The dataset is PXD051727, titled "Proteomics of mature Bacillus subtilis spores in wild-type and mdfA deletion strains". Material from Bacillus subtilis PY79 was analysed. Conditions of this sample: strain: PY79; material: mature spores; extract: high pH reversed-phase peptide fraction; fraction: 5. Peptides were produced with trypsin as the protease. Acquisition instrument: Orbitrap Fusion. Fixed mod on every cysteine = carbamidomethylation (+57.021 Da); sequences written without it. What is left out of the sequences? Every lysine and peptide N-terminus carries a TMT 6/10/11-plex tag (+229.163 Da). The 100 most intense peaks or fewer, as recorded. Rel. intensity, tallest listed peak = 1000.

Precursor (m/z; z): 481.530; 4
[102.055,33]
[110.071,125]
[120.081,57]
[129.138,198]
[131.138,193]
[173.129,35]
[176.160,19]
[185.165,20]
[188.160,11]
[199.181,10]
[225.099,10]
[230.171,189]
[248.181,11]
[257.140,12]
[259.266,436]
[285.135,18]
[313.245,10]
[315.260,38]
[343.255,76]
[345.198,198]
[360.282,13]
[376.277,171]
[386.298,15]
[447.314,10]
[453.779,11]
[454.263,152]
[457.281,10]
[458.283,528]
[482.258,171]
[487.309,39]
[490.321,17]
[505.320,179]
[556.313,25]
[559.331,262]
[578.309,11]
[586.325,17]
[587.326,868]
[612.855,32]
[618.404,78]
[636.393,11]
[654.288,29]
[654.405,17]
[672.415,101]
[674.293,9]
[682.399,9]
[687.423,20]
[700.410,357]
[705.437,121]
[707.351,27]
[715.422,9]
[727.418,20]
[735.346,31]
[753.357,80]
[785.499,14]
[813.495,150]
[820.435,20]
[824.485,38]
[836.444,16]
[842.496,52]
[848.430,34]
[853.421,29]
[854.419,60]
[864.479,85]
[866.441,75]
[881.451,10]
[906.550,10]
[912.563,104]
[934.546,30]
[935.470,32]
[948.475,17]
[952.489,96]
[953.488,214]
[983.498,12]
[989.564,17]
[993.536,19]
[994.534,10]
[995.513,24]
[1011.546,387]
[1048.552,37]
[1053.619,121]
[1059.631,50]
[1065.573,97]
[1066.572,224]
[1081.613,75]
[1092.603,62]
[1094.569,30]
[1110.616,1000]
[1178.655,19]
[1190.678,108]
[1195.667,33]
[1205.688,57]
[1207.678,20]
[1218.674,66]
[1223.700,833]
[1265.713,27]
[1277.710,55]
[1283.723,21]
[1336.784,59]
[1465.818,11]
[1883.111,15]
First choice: unidentified